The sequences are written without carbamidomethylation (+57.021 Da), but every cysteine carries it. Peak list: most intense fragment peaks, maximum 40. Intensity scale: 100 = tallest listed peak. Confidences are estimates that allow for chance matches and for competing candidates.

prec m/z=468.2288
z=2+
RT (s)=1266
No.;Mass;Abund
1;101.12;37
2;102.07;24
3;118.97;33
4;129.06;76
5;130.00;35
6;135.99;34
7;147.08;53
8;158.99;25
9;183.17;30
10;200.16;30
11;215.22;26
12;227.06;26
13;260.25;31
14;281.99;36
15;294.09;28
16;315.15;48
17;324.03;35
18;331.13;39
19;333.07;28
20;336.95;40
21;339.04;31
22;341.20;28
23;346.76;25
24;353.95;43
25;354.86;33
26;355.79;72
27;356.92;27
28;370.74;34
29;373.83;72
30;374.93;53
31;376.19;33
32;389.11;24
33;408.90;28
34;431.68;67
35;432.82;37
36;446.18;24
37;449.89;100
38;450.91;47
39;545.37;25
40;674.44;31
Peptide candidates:
1. VMEAEQTK: low, 60%
Fragment matches: 129.06 -> y_1-H2O; 147.08 -> y_1; 376.19 -> y_3

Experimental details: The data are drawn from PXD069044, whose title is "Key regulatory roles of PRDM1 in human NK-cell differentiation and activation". Sample species: Homo sapiens. Conditions of this sample: material: primary NK cells; treatment: feeder cell co-culture; time: 7 days. Digestion protease: trypsin. Tandem mass spectra were obtained on Orbitrap Fusion Lumos by means of HCD fragmentation. Fragment tolerance: 0.5 m/z.